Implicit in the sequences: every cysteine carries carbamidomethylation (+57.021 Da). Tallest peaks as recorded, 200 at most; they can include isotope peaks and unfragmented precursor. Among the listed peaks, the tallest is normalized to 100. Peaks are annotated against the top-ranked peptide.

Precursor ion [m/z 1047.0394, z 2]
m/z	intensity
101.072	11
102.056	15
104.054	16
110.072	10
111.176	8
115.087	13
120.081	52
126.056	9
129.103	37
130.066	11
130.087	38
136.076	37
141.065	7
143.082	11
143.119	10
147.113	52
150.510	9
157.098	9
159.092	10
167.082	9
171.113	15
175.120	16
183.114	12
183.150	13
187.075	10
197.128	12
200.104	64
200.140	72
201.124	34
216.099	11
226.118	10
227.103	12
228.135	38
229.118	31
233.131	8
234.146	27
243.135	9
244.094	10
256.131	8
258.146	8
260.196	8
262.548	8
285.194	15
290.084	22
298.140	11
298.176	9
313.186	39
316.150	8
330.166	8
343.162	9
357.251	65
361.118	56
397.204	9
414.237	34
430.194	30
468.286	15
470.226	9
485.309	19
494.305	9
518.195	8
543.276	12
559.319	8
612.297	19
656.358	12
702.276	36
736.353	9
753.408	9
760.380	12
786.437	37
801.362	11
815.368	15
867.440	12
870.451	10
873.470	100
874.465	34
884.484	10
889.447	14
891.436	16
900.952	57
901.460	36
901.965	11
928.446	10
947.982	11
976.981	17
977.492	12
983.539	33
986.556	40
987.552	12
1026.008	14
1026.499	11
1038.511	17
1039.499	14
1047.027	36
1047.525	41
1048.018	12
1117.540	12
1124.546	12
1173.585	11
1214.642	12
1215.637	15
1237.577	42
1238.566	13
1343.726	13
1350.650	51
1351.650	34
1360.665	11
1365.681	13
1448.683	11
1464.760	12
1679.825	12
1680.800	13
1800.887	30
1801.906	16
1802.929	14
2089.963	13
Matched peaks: 102.056: imm(E), 110.072: imm(H), 115.087: a1+, 120.081: imm(F), 129.103: y1-H2O+, 130.087: y1-NH3+, 143.082: b1+, 147.113: y1+, 200.104: b2+, 234.146: y2+, 285.194: a3+, 313.186: b3+, 330.166: int(SEI), 414.237: b4+, 494.305: y4+, 612.297: b6-H2O+, 889.447: y7+, 1038.511: precursor-NH3++, 1237.577: y10+, 1350.650: y11+, 1351.650: y11+ M+1, 1679.825: y14+
Sequence: [Carbamyl]-VGLTSEILNSFEHEFLSK, probability 99%
Mods: carbamylation on the N-terminus | Calculated mass: 2092.0477 Da | Explained intensity: 27% | Bonds covered: 10 of 17 | Taxon: Homo sapiens | Neutral mass: 2092.064 Da

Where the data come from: Sampled organism(s): Homo sapiens. Sample details: material: cell line; strain: IGROV1. Cleaved with trypsin. Fragment ions were generated by HCD.